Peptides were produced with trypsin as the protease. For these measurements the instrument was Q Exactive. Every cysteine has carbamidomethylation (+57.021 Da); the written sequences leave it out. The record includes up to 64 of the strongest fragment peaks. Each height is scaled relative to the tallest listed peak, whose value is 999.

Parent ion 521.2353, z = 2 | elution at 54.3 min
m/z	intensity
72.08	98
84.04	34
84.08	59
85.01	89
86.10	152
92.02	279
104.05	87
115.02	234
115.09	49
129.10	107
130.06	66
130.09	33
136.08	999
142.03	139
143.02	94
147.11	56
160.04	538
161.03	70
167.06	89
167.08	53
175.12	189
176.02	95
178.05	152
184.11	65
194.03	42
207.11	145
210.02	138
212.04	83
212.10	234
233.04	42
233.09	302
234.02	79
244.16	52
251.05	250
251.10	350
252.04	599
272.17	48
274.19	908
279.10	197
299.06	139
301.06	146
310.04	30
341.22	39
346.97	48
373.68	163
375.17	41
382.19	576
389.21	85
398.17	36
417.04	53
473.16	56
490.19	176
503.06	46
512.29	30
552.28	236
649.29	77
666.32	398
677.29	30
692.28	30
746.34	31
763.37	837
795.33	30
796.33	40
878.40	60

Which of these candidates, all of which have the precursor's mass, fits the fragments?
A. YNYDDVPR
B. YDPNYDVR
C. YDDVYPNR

B, namely YDPNYDVR.

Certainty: 99%
Matched peaks:
175.12,y(1)+
274.19,y(2)+
389.21,y(3)+
552.28,y(4)+
666.32,y(5)+
763.37,y(6)+
382.19,y(6)++
878.40,y(7)+
279.10,b(2)+
490.19,b(4)+
649.29,y(5)-NH3+
746.34,y(6)-NH3+
373.68,y(6)-NH3++
473.16,b(4)-NH3+
251.10,a(2)+
184.11,internal PN-CO
212.10,internal PN
375.17,internal PNY
72.08,immonium V
136.08,immonium Y